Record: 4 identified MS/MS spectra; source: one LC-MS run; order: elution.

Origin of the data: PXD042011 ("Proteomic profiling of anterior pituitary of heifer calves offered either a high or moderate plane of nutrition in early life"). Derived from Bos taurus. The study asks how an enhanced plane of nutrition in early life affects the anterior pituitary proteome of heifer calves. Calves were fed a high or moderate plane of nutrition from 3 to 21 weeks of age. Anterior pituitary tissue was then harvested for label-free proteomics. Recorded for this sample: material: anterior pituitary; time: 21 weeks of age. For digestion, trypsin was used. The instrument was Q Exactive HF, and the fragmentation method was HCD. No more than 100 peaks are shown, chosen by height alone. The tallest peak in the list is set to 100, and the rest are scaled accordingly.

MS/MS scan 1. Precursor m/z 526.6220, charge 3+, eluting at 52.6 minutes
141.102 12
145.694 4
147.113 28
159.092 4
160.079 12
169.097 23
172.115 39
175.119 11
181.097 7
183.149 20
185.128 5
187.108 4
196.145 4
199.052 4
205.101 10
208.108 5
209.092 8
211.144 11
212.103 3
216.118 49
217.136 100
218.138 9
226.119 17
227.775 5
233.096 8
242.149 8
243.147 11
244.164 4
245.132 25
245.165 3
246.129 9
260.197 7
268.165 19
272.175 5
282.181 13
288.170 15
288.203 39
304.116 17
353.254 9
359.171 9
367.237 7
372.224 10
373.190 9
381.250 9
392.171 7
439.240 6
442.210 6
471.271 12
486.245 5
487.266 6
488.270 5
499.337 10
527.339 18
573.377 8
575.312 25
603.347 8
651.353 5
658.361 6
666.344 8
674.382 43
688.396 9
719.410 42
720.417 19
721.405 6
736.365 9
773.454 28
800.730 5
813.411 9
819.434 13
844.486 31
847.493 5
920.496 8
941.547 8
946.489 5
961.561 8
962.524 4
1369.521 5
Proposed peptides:
* MIQPFNKPGGTFIK (0.99)
Chemical formula: C74H116N18O18S; Calculated monoisotopic mass: 1576.8436 Da; Explained intensity: 28%
Annotated peaks: y1 = 147.113, internal-PGG = 212.103, a2 = 217.136, a2 iso1 = 218.138, b2 = 245.132, y2 = 260.197, internal-PFN = 359.171, b3 = 373.190, internal-PFNK = 487.266, y11++ = 603.347, y12-H2O++ = 658.361, y7 = 719.410, y7 iso1 = 720.417, y8 = 847.493, y9 = 961.561

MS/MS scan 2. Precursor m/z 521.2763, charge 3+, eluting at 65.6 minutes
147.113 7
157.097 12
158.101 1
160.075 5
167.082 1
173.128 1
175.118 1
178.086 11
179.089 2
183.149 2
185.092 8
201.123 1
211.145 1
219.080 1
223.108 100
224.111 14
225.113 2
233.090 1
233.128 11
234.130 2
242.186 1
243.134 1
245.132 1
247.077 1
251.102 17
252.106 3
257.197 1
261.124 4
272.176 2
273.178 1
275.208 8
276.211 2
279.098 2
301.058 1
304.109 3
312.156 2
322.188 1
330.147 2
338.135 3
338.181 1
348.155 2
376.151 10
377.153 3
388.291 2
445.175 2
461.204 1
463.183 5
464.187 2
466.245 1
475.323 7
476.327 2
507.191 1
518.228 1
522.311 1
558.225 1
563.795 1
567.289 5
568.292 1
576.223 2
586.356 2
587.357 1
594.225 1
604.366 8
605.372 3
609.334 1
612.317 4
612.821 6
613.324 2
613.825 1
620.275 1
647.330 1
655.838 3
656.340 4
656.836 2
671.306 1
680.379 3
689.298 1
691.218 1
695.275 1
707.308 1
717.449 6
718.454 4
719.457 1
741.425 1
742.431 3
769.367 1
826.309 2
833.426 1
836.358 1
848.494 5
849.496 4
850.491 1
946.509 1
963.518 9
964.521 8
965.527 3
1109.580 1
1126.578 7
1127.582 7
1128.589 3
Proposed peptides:
* TVHSLAC[Carbamidomethyl]LLTQYR (0.90)
Chemical formula: C68H112N20O20S; Calculated monoisotopic mass: 1560.8082 Da; Explained intensity: 6%
Annotated peaks: a2 = 173.128, y1 = 175.118, b2 = 201.123, b3 = 338.181, y3 = 466.245, y4 = 567.289, y4 iso1 = 568.292, b6 = 609.334, b11++ = 612.821, b11++ iso1 = 613.324, b11++ iso2 = 613.825, y5 = 680.379, b7 = 769.367
Probably co-isolated: SYSPYDMLESIKK [z=3] - y1 = 147.113, b2 = 251.102, y2 = 275.208, b3 = 338.135, y3 = 388.291, y4 = 475.323, y5 = 604.366, y6 = 717.449, y7 = 848.494, y8 = 963.518, y9 = 1126.578

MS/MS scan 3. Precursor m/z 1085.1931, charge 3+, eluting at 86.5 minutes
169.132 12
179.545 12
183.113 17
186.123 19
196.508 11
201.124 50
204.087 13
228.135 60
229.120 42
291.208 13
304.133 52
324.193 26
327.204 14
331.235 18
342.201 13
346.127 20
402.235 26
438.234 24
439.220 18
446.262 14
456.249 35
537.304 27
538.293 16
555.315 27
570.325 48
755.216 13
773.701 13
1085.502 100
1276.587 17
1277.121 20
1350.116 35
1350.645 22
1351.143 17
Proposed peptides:
* EVLNVFGNDYDTEDGTGVRDYIHVVDLAK (0.90)
Chemical formula: C143H217N37O50; Calculated monoisotopic mass: 3252.5575 Da; Explained intensity: 53%
Annotated peaks: a2 = 201.124, internal-LN = 228.135, b2 = 229.120, b3-H2O = 324.193, internal-VLN = 327.204, y3 = 331.235, b3 = 342.201, internal-DTE = 346.127, b4-H2O = 438.234, b4-NH3 = 439.220, y4 = 446.262, b4 = 456.249, b5-H2O = 537.304, b5-NH3 = 538.293, b5 = 555.315, y23++ = 1276.587, y24++ = 1350.116

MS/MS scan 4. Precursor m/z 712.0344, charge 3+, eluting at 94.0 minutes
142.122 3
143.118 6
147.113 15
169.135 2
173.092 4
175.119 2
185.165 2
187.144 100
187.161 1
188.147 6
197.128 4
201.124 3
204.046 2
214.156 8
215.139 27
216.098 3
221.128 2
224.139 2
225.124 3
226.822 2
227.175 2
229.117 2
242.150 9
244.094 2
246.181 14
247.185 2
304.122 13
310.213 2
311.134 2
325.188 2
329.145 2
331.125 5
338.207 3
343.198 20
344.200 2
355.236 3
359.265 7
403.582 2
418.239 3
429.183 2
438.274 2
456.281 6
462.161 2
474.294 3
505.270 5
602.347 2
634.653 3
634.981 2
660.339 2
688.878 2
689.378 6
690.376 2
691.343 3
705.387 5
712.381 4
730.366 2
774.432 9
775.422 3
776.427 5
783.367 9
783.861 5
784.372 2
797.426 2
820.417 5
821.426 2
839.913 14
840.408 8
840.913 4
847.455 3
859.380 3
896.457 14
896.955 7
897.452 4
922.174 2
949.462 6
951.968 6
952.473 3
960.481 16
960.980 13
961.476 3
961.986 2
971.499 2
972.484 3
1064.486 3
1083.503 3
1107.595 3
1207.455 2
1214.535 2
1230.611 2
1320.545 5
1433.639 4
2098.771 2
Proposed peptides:
* TLQLLMDRVDEMSQDIVK (0.99)
Chemical formula: C90H156N24O31S2; Calculated monoisotopic mass: 2133.0810 Da; Explained intensity: 72%
Annotated peaks: y1 = 147.113, a2 = 187.144, a2 iso1 = 188.147, b2-H2O = 197.128, internal-DI-CO = 201.124, internal-LQ-CO = 214.156, b2 = 215.139, internal-SQ = 216.098, internal-LL = 227.175, internal-DI = 229.117, internal-LQ = 242.150, internal-QD = 244.094, y2 = 246.181, y2 iso1 = 247.185, b3-H2O = 325.188, internal-SQD = 331.125, b3 = 343.198, b3 iso1 = 344.200, internal-LQL = 355.236, y3 = 359.265, b4-H2O = 438.274, b4 = 456.281, y4 = 474.294, y5 = 602.347, y11++ = 660.339, y6 = 689.378, y6 iso1 = 690.376, y13++ = 783.367, b7-H2O = 797.426, y7 = 820.417, y7 iso1 = 821.426, y14++ = 839.913, y14++ iso1 = 840.408, y14++ iso2 = 840.913, y15++ = 896.457, y15++ iso1 = 896.955, y15++ iso2 = 897.452, y8 = 949.462, y16-NH3++ = 951.968, y16-NH3++ iso1 = 952.473, y16++ = 960.481, y16++ iso1 = 960.980, y16++ iso2 = 961.476, y9 = 1064.486